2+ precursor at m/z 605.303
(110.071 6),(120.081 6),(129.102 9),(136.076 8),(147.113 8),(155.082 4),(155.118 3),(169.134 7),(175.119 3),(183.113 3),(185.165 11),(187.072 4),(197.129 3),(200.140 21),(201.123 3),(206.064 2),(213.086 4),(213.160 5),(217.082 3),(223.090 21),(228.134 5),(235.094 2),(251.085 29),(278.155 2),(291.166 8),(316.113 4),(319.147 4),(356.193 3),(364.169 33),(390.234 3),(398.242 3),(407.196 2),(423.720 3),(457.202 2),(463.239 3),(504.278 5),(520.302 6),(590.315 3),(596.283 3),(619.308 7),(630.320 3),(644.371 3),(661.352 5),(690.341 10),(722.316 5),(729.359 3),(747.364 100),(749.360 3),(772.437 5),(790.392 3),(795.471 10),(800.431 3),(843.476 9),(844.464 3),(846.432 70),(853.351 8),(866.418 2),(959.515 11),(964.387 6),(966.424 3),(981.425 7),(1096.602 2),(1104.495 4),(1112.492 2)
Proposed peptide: CFIVGADNVGSK
ID confidence: 0.99
Modifications: none
Chemical formula: C52H84N14O17S
Theoretical neutral mass: 1208.5860 Da
Matched intensity: 65%
Backbone bonds with an ion: 9 of 11
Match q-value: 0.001
Species: Mus musculus
Precursor neutral mass: 1208.591 Da
Matched peaks: 147.113: y1; 291.166: y3; 390.234: y4; 504.278: y5; 619.308: y6; 690.341: y7; 747.364: y8; 846.432: y9; 423.720: y9++; 959.515: y10; 251.085: b2; 364.169: b3; 463.239: b4; 129.102: y1-H2O; 729.359: y8-H2O; 223.090: a2; 185.165: internal-IV-CO; 187.072: internal-AD; 213.160: internal-IV; 228.134: internal-VGA; 120.081: F immonium

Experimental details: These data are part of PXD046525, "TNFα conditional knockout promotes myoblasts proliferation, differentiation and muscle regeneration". The sample originates from Mus musculus. Sample details: material: primary myoblasts; genotype: floxed control (Tnf flox); time: 2 days differentiation; extract: nuclear protein fraction. Cleaved with trypsin. These are HCD spectra acquired on Orbitrap Exploris 480.